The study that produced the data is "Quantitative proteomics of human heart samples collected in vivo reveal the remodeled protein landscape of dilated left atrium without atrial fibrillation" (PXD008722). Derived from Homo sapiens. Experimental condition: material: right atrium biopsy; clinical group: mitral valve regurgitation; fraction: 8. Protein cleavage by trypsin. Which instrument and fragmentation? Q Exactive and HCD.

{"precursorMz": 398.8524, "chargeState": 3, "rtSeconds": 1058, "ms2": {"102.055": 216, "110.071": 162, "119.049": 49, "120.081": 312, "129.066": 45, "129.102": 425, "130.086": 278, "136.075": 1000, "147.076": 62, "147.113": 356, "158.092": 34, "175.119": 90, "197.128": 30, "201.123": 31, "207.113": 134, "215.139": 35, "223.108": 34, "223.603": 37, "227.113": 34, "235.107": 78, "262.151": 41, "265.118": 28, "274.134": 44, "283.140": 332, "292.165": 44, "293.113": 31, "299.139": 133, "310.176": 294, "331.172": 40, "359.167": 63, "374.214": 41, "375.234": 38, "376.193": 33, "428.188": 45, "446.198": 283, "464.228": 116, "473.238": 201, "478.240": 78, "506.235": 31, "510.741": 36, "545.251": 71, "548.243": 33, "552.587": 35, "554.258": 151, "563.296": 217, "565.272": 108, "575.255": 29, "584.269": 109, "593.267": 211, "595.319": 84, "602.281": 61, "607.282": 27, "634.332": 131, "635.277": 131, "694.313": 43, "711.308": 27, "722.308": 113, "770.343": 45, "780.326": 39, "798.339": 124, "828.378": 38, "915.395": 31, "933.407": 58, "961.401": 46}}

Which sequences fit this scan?
SSRDFEYYK 99%

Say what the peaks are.
  147.11 y1
  310.18 y2
  473.24 y3
  602.28 y4
  510.74 y7^2
  554.26 y8^2
  331.17 b3
  446.20 b4
  223.60 b4^2
  593.27 b5
  722.31 b6
  129.10 y1-18
  130.09 y1-17
  292.17 y2-18
  584.27 y4-18
  545.25 y8-18^2
  428.19 b4-18
  575.26 b5-18
  147.08 a2
  565.27 a5
  694.31 a6
  265.12 int. EY-28
  293.11 int. EY
  359.17 int. SRD
  506.24 int. SRDF
  548.24 int. RDFE
  102.06 imm. E
  120.08 imm. F
  136.08 imm. Y

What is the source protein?
Choline transporter-like protein 2 (SLC44A2, Q8IWA5), residues 128 to 136.

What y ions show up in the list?
y1, y2, y3, y4, y7 and y8.